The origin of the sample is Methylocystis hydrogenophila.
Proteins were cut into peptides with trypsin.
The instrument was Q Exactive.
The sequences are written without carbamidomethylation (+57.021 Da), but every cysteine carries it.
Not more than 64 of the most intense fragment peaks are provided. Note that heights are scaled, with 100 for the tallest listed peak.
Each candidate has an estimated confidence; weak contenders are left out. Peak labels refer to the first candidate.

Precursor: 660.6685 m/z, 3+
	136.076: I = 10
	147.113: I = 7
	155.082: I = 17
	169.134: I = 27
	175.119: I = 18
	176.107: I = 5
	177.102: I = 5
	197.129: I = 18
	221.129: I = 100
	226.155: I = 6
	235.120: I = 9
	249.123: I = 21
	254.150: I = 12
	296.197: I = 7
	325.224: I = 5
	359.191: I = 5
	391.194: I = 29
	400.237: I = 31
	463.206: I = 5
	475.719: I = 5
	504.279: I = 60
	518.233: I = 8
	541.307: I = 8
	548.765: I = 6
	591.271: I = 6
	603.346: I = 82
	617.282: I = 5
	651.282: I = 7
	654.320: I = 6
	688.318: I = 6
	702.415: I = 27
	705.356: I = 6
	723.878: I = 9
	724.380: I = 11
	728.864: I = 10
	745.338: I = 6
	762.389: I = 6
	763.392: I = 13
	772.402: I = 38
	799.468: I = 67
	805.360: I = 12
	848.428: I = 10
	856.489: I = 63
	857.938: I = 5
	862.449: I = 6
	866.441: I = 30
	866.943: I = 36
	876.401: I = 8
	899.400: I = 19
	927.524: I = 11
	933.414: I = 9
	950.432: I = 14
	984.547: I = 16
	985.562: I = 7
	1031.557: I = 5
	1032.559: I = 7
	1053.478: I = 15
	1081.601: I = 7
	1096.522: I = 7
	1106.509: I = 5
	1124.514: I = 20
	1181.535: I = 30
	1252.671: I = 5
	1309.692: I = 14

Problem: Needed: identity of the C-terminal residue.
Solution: Arginine (R).

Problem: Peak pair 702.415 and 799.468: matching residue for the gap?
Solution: The step is 97.053; proline (P) has residue mass 97.053 and matches it.

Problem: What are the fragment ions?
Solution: 221.13: a_2, 603.35: y_5, 799.47: y_7, 856.49: y_8, 504.28: y_4, 772.40: y_17++, 866.94: y_19++ 13C, 400.24: y_7++, 866.44: y_19++, 1181.54: b_14, 391.19: y_3, 169.13: int. PV-CO, 702.42: y_6, 249.12: b_2, 1124.51: b_13, 899.40: b_10, 175.12: y_1, 197.13: int. PV, 155.08: int. GP, 984.55: y_10, 1053.48: b_12, 1309.69: y_15, 763.39: y_17-H2O++, 254.15: int. GPV, 927.52: y_9, 724.38: y_16++ 13C, 723.88: y_16++, 235.12: int. PH, 518.23: b_12-H2O++, 541.31: y_11++, 296.20: int. PVV, 1081.60: y_11, 1096.52: a_13, 591.27: b_14++, 1252.67: y_14, 463.21: int. PHGGGG, 857.94: y_19-NH3++, 1106.51: b_13-H2O

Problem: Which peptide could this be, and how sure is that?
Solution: TFSTPHGGGGPGAGPVVLSER
Confidence: 99%

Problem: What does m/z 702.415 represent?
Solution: Ion: y_6. m/z: 702.415. Corresponds to the last 6 residues (VVLSER), charge 1+.

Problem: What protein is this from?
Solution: glycine dehydrogenase (aminomethyl-transferring) (LMG27198_04740, A0A9W6GR03, Methylocystis echinoides), residues 290 to 310 (shared; other genes: 2).

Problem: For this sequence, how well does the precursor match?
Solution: The theoretical m/z is 660.6693, which gives an error of -1.2 ppm.